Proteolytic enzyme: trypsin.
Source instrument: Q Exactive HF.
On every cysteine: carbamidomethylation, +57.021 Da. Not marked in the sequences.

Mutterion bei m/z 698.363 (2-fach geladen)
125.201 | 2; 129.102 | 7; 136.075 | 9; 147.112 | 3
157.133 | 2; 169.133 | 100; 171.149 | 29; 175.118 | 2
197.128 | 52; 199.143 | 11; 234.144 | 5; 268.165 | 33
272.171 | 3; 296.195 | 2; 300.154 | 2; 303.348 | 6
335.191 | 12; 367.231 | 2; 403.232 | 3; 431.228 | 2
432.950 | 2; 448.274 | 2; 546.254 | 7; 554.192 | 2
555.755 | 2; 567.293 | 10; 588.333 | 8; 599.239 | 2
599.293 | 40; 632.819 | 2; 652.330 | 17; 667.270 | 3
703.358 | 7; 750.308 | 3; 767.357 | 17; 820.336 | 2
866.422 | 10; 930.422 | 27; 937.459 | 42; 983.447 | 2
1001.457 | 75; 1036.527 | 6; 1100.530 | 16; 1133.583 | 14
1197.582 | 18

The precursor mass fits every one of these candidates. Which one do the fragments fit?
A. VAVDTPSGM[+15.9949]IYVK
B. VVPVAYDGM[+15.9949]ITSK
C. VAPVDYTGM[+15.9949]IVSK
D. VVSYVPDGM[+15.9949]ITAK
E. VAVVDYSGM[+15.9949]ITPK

Candidate B. Matches among the b and y ions: 1 for A, 13 for B, 4 for C, 4 for D and 1 for E.

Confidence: near certain, 99%
Peak labels: 129.102 [y1-H2O]; 136.075 [imm(Y)]; 147.112 [y1]; 169.133 [int. VP-CO]; 171.149 [a2]; 197.128 [int. VP]; 199.143 [b2]; 234.144 [y2]; 268.165 [int. PVA]; 296.195 [b3]; 335.191 [y3]; 367.231 [int. VPVA]; 431.228 [int. PVAY]; 448.274 [y4]; 546.254 [int. PVAYD]; 567.293 [y11-CH4SO++]; 588.333 [y6-CH4SO]; 599.293 [y11++]; 652.330 [y6]; 703.358 [y7-CH4SO]; 767.357 [y7]; 866.422 [y8-CH4SO]; 930.422 [y8]; 937.459 [y9-CH4SO]; 983.447 [y9-H2O]; 1001.457 [y9]; 1036.527 [y10-CH4SO]; 1100.530 [y10]; 1133.583 [y11-CH4SO]; 1197.582 [y11]